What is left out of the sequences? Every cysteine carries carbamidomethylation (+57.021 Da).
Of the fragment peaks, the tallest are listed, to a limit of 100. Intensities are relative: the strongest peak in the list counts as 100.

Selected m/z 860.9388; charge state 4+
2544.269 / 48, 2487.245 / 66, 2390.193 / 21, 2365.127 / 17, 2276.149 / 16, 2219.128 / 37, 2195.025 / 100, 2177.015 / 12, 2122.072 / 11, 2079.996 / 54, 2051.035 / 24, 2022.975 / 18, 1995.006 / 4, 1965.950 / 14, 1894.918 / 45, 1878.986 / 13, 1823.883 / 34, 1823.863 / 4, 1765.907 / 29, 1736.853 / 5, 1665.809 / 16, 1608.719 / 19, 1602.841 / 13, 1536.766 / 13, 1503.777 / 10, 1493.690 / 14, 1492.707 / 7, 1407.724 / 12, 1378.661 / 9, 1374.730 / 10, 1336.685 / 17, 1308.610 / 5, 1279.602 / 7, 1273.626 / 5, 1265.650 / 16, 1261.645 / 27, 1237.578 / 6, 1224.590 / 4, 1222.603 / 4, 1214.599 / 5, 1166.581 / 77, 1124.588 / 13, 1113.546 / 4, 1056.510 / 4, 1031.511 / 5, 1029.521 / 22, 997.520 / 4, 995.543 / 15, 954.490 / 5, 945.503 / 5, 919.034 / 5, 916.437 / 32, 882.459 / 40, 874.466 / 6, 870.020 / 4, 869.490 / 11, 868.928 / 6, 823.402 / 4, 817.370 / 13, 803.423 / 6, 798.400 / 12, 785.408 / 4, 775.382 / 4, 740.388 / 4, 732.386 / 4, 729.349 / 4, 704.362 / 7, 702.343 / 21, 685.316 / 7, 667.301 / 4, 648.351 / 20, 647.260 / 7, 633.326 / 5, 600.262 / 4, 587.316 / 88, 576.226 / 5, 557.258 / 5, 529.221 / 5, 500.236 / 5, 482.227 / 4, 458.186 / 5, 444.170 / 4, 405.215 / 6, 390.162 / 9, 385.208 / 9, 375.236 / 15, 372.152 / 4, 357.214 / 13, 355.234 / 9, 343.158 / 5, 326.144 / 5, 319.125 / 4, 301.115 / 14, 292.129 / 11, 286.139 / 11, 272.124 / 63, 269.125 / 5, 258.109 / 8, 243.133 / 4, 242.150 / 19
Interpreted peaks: 2487.245 = y23, 2544.269 = y24, 882.459 = y7, 2219.128 = y19, 1765.907 = y14, 1261.645 = y10, 2051.035 = y17, 2390.193 = y22, 648.351 = y5, 242.150 = b2, 2276.149 = y20, 995.543 = y8, 1124.588 = y9, 1878.986 = y15, 1602.841 = y13, 798.400 = b8, 286.139 = internal GEV, 2122.072 = y18, 1503.777 = y12, 1374.730 = y11, 355.234 = b3, 258.109 = internal AGE, 954.490 = b10, 269.125 = internal GPGG, 1214.599 = b25-H2O^2, 785.408 = y6, 997.520 = y16^2, 1222.603 = b14
Peptide: IQLAGEGEVGPGGGPAGDLYVEIHELPHPTFQR [0.99]
Chemical formula: C154H234N42O48
Error: +2.9 ppm
Bonds covered: 22 of 32
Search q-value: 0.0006
Protein match: Chaperone protein DnaJ (dnaJ2, A0ABY3Z798)
Measured neutral mass: 3439.726 Da

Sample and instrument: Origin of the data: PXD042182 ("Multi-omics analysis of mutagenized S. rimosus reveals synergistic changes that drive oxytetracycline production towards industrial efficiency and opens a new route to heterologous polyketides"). The sample was taken from Streptomyces rimosus subsp. rimosus. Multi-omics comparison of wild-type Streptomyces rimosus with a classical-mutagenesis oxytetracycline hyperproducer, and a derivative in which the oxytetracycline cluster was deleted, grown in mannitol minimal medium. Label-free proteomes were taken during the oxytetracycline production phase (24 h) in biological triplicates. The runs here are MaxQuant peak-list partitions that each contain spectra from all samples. The sample: material: cells. Digest: trypsin. Data were collected on Q Exactive HF. The software merged each recognised isotope cluster into one peak at charge 1.